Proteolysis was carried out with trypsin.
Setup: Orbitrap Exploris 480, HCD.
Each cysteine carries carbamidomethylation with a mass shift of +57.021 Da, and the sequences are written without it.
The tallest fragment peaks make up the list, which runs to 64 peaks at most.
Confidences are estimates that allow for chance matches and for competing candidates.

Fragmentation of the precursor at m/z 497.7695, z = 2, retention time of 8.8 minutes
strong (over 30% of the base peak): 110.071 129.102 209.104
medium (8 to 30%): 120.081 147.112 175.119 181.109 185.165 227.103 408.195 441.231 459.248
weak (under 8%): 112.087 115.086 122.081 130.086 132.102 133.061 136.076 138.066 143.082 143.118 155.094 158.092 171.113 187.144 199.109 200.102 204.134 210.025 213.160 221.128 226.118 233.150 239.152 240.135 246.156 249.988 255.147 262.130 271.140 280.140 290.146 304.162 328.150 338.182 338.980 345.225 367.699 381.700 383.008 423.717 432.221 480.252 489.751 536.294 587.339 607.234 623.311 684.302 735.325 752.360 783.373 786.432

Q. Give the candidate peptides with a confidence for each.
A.
#1 HAAQKPETL (confidence 0.98)

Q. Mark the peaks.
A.
110.071	immonium H
132.102	y1
181.109	a2
209.104	b2
233.150	y2
262.130	b3-H2O
271.140	int. AAQ
280.140	b3
328.150	int. PET
381.700	b7++
408.195	b4
423.717	b8-NH3++
432.221	b8++
441.231	y4-H2O
459.248	y4
536.294	b5
587.339	y5
786.432	y7

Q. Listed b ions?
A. b2, b3, b4, b5, b7 and b8.

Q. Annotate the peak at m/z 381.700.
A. Ion: b7++. m/z: 381.700. Corresponds to the first 7 residues (HAAQKPE), charge 2+.